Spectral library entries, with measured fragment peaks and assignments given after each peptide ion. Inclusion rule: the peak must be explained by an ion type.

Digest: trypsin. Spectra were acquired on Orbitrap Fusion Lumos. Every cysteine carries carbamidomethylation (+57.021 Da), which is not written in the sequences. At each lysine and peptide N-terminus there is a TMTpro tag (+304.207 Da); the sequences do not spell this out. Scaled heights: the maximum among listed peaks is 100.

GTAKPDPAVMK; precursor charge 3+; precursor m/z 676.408
268.165	3	int. PAV
305.214	11	whole tag
362.235	4	b1
451.319	24	y1
463.282	5	b2
483.815	26	b4++
534.321	9	b3
582.360	28	y2
589.854	100	b6++
673.898	9	b8++
681.428	11	y3
723.432	7	b9++
747.456	2	y8++
747.953	2	y8++ isotope
752.464	4	y4
788.956	2	b10++
849.517	76	y5
966.623	7	b4
1061.595	16	y7
1178.701	9	b6
Reliability: confident

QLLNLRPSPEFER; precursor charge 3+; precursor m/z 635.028
175.119	49	y1
287.136	5	y2-NH3
304.162	4	y2
305.215	11	whole tag
433.273	28	b1
451.229	30	y3
521.838	17	b6++
546.357	32	b2
565.799	6	y9++
613.881	14	b8++
629.354	11	precursor-NH3+++
659.440	17	b3
677.325	16	y5
726.927	48	b10++
735.905	8	y12++
764.357	7	y6
773.485	18	b4
861.408	100	y7
1000.483	15	y8-NH3
1113.565	12	y9-NH3
1227.614	19	y10-NH3
1340.695	14	y11-NH3
1453.779	11	y12-NH3
Reliability: confident

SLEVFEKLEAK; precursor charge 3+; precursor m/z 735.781
305.214	40	whole tag
364.251	11	a1
374.236	4	y4-NH3++
392.246	100	b1
451.319	11	y1
477.335	14	a2
487.319	10	b2-H2O
505.330	47	b2
522.357	20	y2
598.896	5	y5++
634.375	10	b3
651.399	9	y3
721.428	7	b7++
733.440	8	b4
764.481	9	y4
777.474	5	y8-H2O++
842.492	8	b9++
878.007	3	b10++
880.504	5	b5
1009.551	6	b6
Reliability: confident

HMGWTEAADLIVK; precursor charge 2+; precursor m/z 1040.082
305.214	25	whole tag
414.278	27	a1
442.272	71	b1
451.319	100	y1
550.387	45	y2
573.314	28	b2
630.333	25	b3
652.303	11	b9++
663.473	12	y3
776.555	17	y4
788.418	19	a4
816.414	10	b4
917.470	9	b5
1117.538	12	b7
1118.547	15	b7 isotope
1303.605	26	b9
1304.608	38	b9 isotope
1416.691	18	b10
1417.684	26	b10 isotope
1529.785	16	b11
1530.779	29	b11 isotope
Reliability: confident

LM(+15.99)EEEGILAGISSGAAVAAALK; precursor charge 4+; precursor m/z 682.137
242.150	6	int. LAG
305.214	6	whole tag
316.114	7	int. EEG
418.298	13	b1
451.319	87	y1
564.404	54	y2
565.332	15	b2
635.441	39	y3
694.376	26	b3
706.477	35	y4
777.521	35	y5
823.418	20	b4
876.582	11	y6
888.463	4	b5-CH4SO
947.619	5	y7
952.457	16	b5
991.471	7	b6-H2O
1009.482	100	b6
1058.565	7	b7-CH4SO
1094.573	5	a7
1104.551	6	b7-H2O
1122.564	35	b7
1363.710	5	b10
Reliability: confident